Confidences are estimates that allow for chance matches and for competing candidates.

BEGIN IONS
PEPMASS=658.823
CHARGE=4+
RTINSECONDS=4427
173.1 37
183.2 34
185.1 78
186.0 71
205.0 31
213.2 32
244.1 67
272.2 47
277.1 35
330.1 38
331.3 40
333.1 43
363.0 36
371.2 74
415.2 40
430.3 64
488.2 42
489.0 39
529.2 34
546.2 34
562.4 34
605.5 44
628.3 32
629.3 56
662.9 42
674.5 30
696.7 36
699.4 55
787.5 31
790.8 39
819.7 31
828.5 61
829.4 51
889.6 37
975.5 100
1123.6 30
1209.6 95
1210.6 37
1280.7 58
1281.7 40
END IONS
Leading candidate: GGESIFGQLYGDQASFFEAEKVPR
Confidence: very high
Alternatives: -
Modified residues: none; Theoretical neutral mass: 2631.2605 Da; Intensity explained: 43%; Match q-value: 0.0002; Protein match: Peptidyl-prolyl cis-trans isomerase-like 4 (PPIL4, Q8WUA2); Organism: Homo sapiens; Order not shown by the fragments: G1-E3, I5-Y10, G11-Q13, S15-F16, E20-K21, P23-R24
Peak annotations:
y2+: 272.2
y3+: 371.2
y5+: 628.3
y6+: 699.4
y7+: 828.5
y8+: 975.5
y10+: 1209.6
y10++: 605.5
y11+: 1280.7
y14++: 790.8
b3+: 244.1
b4+: 331.3
y10+ M+1: 1210.6
y11+ M+1: 1281.7

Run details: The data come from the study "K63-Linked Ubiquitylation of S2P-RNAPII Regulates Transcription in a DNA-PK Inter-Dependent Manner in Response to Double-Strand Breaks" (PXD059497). The sample analysed here came from Homo sapiens. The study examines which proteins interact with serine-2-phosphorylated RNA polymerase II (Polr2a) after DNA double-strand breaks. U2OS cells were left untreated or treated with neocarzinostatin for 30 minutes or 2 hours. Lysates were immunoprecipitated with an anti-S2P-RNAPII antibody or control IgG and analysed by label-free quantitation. Cell lysis, immunoprecipitation with anti-S2P-RNAPII or IgG, on-bead digestion; EvoSep ONE LC coupled to Orbitrap Fusion Lumos with FAIMS Pro, label-free quantitation. Conditions of this sample: strain: U2OS; material: cell lysate immunoprecipitate; treatment: untreated control; antibody: control IgG; extract: immunoprecipitation, on-bead digestion. The proteins underwent trypsin digestion. MS2 spectra: HCD, acquired on Orbitrap Fusion Lumos. Fragment masses are of low resolution, good to about 0.5 m/z.